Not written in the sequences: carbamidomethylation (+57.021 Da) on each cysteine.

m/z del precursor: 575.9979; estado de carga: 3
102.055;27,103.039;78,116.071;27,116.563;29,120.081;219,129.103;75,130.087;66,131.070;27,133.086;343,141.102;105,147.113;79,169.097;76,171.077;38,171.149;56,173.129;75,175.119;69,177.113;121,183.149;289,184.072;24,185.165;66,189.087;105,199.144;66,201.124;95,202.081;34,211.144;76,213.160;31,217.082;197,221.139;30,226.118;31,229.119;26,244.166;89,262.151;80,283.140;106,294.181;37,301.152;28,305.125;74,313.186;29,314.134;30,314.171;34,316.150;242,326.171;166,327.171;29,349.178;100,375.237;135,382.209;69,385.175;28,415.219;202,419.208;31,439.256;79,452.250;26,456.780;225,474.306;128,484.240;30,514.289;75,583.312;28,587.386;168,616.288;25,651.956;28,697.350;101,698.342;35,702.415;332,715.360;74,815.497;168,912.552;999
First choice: TDVVVNSVPLDLVLSR, 0.99
Formula: C76H132N20O25
Calculated monoisotopic mass: 1724.9672 Da
Precursor error: +2.7 ppm
From protein: Protein mono-ADP-ribosyltransferase PARP14 (PARP14, Q460N5)
Protein positions: 1028-1043
Residues the ladder does not order: T1-D2, N6-S7
Fragment annotation:
912.552: y8
702.415: y6
183.149: internal-PL-CO
316.150: b3
456.780: y8^2
415.219: b4
217.082: b2
815.497: y7
587.386: y5
326.171: internal-PLD
375.237: y3
474.306: y4
283.140: internal-VNS-H2O
189.087: a2
697.350: b7-H2O
201.124: internal-LS
262.151: y2
439.256: internal-PLDL
211.144: internal-PL
514.289: b5
173.129: internal-LS-CO
715.360: b7
175.119: y1
199.144: internal-VV
185.165: internal-LV-CO
171.149: internal-VV-CO
698.342: b7-NH3
202.081: internal-NS
314.171: internal-DVV
213.160: internal-LV
313.186: internal-VVN
301.152: internal-VNS
229.119: internal-LD
184.072: internal-NS-H2O

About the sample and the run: Organism(s): Homo sapiens. Recorded for this sample: method: Q Exactive, LC-MS/MS. The enzyme used for digestion was trypsin. The experiment used HCD for fragmentation.